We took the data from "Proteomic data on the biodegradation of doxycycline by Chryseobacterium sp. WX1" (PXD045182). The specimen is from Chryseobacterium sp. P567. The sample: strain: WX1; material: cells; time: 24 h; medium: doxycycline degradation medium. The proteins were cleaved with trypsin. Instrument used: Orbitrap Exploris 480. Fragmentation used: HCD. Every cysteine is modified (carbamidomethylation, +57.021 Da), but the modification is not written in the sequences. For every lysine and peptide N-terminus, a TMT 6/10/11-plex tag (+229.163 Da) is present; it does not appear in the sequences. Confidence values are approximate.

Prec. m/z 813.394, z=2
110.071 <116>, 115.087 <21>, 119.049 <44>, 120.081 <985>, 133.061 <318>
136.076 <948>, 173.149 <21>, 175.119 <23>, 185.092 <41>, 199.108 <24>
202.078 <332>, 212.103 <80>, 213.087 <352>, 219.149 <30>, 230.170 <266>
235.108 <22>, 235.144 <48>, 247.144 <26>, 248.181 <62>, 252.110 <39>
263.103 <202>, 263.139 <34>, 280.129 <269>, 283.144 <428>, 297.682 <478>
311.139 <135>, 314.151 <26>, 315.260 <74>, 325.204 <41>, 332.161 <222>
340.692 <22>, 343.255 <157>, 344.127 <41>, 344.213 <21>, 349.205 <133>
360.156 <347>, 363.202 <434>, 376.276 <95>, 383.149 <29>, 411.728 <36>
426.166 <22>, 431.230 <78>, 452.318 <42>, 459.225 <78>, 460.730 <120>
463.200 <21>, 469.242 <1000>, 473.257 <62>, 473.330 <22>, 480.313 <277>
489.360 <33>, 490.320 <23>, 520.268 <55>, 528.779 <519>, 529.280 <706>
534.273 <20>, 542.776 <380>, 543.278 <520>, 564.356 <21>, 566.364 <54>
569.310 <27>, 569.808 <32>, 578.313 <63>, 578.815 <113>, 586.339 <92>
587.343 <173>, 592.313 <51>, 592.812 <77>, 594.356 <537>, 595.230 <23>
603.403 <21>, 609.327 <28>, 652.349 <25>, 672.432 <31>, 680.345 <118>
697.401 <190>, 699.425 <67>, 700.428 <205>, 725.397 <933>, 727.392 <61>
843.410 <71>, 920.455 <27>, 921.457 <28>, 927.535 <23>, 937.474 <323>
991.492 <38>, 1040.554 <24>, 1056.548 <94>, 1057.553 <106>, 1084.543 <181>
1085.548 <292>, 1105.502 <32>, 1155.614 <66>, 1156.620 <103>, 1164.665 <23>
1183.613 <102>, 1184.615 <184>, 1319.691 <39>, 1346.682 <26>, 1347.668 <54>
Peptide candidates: {"IHNMPDFVYFN": 0.90}
Modified residues: only the fixed ones
Molecular formula: C74[13C]4H109N16[15N]O19S
Intensity explained: 61%
Backbone bonds with an ion: 10 of 10
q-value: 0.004
Precursor neutral mass: 1624.773 Da
Termini: one end was not made by the enzyme
Order taken from the database: none
Peaks accounted for: 133.061: y_1 | 280.129: y_2 | 343.255: b_1 | 480.313: b_2 | 594.356: b_3 | 725.397: b_4 | 411.728: b_5^2+ | 937.474: b_6 | 469.242: b_6^2+ | 1084.543: b_7 | 542.776: b_7^2+ | 1183.613: b_8 | 592.313: b_8^2+ | 1346.682: b_9 | 263.103: y_2-NH3 | 426.166: y_3-NH3 | 920.455: b_6-NH3 | 460.730: b_6-NH3^2+ | 315.260: a_1 | 452.318: a_2 | 566.364: a_3 | 697.401: a_4 | 1056.548: a_7 | 1155.614: a_8 | 185.092: int(PD-CO) | 213.087: int(PD) | 219.149: int(FV-CO) | 235.144: int(VY-CO) | 247.144: int(FV) | 252.110: int(HN) | 263.139: int(VY) | 283.144: int(YF-CO) | 311.139: int(YF) | 344.127: int(MPD) | 360.156: int(PDF) | 383.149: int(HNM) | 459.225: int(PDFV) | 110.071: imm H | 120.081: imm F | 136.076: imm Y | 230.170: intact tag | 921.457: b_6-NH3 isotope | 1057.553: a_7 isotope